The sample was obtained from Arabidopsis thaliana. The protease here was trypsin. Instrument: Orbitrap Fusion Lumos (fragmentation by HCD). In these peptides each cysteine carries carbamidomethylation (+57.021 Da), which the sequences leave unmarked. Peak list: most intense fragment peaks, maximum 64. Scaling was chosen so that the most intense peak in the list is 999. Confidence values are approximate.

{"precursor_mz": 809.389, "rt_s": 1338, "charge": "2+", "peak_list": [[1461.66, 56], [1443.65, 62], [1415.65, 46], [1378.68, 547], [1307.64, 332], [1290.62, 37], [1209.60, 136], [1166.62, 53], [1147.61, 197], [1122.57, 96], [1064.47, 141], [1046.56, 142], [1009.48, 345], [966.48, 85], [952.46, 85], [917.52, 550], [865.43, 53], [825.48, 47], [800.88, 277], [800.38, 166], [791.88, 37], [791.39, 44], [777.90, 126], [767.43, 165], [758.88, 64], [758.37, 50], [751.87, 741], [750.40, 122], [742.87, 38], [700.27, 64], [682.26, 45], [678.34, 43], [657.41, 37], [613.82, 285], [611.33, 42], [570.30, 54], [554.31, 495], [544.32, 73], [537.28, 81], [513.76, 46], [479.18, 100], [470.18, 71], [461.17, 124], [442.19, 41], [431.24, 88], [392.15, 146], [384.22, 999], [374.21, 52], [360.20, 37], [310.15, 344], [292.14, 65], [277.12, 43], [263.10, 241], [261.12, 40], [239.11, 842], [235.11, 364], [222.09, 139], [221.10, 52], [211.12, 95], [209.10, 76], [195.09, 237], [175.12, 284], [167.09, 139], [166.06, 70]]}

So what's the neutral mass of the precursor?
1616.763 Da [(m/z − 1.00728) × 2].

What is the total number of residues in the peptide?
Residues: 15.

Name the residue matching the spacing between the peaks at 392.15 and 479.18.
The gap is 87.03, which matches serine (S), residue mass 87.03.

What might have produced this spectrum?
* DFESLGSDGRPGPQR [near certain, 98%]

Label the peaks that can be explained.
| m/z | ion |
|---|---|
| 384.22 | y7 2+ |
| 751.87 | y14 2+ |
| 554.31 | y5 |
| 235.11 | a2 |
| 1009.48 | y10-NH3 |
| 613.82 | y12 2+ |
| 175.12 | y1 |
| 800.88 | prec-NH3 2+ |
| 263.10 | b2 |
| 800.38 | prec-H2O 2+ |
| 767.43 | y7 |
| 392.15 | b3 |
| 1064.47 | b10 |
| 1209.60 | y12-NH3 |
| 461.17 | b4-H2O |
| 750.40 | y7-NH3 |
| 479.18 | b4 |
| 1122.57 | y11-NH3 |
| 952.46 | y9-NH3 |
| 537.28 | y5-NH3 |
| 1443.65 | b14 |
| 570.30 | y11 2+ |
| 865.43 | y8-NH3 |
| 1415.65 | a14 |
| 513.76 | y10 2+ |
| 678.34 | y13 2+ |
| 277.12 | internal FE |
| 742.87 | y14-H2O 2+ |